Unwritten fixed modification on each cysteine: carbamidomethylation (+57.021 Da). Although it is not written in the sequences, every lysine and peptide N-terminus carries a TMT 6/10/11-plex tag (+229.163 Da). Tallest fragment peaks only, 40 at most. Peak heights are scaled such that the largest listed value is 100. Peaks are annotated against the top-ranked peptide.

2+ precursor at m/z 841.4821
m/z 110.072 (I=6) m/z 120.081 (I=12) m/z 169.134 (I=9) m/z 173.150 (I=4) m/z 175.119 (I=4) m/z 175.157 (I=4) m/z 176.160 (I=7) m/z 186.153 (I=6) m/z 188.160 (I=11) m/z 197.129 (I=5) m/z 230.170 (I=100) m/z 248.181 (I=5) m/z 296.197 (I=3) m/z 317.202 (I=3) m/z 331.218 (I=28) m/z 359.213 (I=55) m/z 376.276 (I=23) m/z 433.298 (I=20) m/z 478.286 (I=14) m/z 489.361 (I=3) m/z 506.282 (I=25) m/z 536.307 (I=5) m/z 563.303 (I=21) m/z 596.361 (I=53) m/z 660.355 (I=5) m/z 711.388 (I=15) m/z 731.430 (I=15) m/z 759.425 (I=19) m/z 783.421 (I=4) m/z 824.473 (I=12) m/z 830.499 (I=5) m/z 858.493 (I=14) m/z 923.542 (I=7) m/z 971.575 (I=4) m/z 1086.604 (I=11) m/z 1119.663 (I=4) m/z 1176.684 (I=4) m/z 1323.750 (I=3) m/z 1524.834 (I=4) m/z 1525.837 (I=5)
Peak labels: [(120.081, "Imm-F"), (169.134, "int PV-CO"), (197.129, "int PV"), (230.170, "tag ion"), (296.197, "int PVV"), (331.218, "a_1+"), (359.213, "b_1+"), (376.276, "y_1+"), (433.298, "y_2+"), (478.286, "a_2+"), (506.282, "b_2+"), (563.303, "b_3+"), (596.361, "y_3+"), (660.355, "b_4+"), (711.388, "y_4+"), (731.430, "a_5+"), (759.425, "b_5+"), (824.473, "y_5+"), (830.499, "a_6+"), (858.493, "b_6+"), (923.542, "y_6+"), (971.575, "b_7+"), (1086.604, "b_8+"), (1119.663, "y_8+"), (1176.684, "y_9+"), (1323.750, "y_10+")]
Possible peptides: {"EFGPVVIDYGK": "99%"}
Molecular formula: C74[13C]8H126N14[15N]2O21
Explained intensity: 87%
From protein: Cytoplasmic dynein 1 heavy chain 1 (Dync1h1, Q9JHU4)
Protein's organism: Mus musculus
Residues whose order the peaks leave open: none

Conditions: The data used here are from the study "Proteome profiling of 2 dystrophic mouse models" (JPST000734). Sample: Mus musculus. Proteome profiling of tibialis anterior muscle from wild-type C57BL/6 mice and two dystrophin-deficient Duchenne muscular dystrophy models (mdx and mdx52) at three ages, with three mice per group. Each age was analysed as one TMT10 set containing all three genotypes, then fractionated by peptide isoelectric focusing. Recorded for this sample: strain: C57BL/6 background; material: tibialis anterior muscle; health: mixed: healthy and Duchenne muscular dystrophy models; time: 16 weeks of age; multiplexed genotypes: wild type, mdx, mdx52 (3 mice each); fraction: IEF fraction 36. enzyme=trypsin. Spectra from Q Exactive, fragmentation method HCD.